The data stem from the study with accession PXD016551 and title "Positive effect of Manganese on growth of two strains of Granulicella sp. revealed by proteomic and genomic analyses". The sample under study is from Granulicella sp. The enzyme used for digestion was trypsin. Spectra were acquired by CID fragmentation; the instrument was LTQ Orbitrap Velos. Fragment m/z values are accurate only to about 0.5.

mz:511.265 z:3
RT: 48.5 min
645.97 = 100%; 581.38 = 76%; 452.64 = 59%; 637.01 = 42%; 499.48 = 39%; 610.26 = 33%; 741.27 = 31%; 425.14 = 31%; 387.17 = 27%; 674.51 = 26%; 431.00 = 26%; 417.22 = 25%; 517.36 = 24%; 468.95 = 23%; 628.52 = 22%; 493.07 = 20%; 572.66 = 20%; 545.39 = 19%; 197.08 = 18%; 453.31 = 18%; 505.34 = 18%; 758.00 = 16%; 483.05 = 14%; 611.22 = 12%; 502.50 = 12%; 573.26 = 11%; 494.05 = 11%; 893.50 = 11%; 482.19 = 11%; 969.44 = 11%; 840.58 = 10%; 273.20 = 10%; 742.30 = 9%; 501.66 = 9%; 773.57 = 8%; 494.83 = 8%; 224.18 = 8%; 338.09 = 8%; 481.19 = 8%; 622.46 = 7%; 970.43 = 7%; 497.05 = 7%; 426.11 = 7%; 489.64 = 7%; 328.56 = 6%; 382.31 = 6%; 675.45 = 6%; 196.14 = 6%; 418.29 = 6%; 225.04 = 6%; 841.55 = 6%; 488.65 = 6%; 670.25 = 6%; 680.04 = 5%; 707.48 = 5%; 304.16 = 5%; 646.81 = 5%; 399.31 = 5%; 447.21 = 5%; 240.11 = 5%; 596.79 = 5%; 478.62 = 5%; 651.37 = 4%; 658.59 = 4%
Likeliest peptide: QIEQEMVEKLER
ID confidence: 99%
Other contenders: nothing close
Chemical formula: C64H110N18O23S; Theoretical neutral mass: 1530.7712 Da; Matched intensity: 64%; Backbone bonds with an ion: 10 of 11; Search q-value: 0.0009; Source protein: DNA-directed RNA polymerase subunit beta (rpoB, A0A4Q0T5U3); Position in protein: 1061-1072; Observed mass: 1530.773 Da
Fragment annotation:
y(2)+: 304.16
y(3)+: 417.22
y(4)+: 545.39
y(4)++: 273.20
y(5)+: 674.51
y(6)+: 773.57
y(6)++: 387.17
y(7)++: 452.64
y(8)++: 517.36
y(9)++: 581.38
y(10)++: 645.97
y(10)+++: 431.00
y(11)+++: 468.95
b(4)+: 499.48
b(5)+: 628.52
y(3)-H2O+: 399.31
y(10)-H2O++: 637.01
b(2)-H2O+: 224.18
b(5)-H2O+: 610.26
b(7)-H2O+: 840.58
b(8)-H2O+: 969.44
parent-H2O+++: 505.34
y(3)+ M+1: 418.29
b(5)-H2O+ M+1: 611.22
y(5)+ M+1: 675.45
b(7)-H2O+ M+1: 841.55
b(8)-H2O+ M+1: 970.43